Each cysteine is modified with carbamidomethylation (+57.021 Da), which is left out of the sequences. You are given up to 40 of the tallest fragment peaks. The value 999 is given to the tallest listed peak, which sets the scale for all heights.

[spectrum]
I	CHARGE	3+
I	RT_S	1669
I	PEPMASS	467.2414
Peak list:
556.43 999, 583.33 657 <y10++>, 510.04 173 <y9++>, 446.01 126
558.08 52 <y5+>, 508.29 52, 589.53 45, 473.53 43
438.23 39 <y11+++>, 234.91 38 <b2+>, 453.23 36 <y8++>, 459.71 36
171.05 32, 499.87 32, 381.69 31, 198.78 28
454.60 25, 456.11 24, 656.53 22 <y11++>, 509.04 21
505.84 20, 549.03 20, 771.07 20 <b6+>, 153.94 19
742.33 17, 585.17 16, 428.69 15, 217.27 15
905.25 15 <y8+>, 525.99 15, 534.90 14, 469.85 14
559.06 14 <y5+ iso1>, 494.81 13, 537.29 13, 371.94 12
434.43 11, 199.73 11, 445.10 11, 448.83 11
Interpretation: SM[Oxidation]FLM[Dioxidation]LAPKADK (0.90)
Mods: oxidation on M2 and dioxidation on M5; Molecular formula: C61H102N14O19S2; Mass error: +9.7 ppm; Source protein: Translation initiation factor IF-3 (infC, A0A2T5IQY1); Residues: 156-167; Protein's organism: Trichococcus patagoniensis; Order taken from the database: M5-L6, P8-K12

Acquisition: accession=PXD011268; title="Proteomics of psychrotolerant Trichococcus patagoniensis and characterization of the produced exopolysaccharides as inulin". The specimen is from Trichococcus patagoniensis. Experimental condition: strain: DSM 18806T; material: cells; treatment: growth at 0 °C; extract: French press lysate, in-gel tryptic digest; fraction: gel slice d. The protein sample was treated with trypsin for digestion. Data were collected with CID fragmentation on LTQ Orbitrap. Fragment tolerance: 0.5 m/z.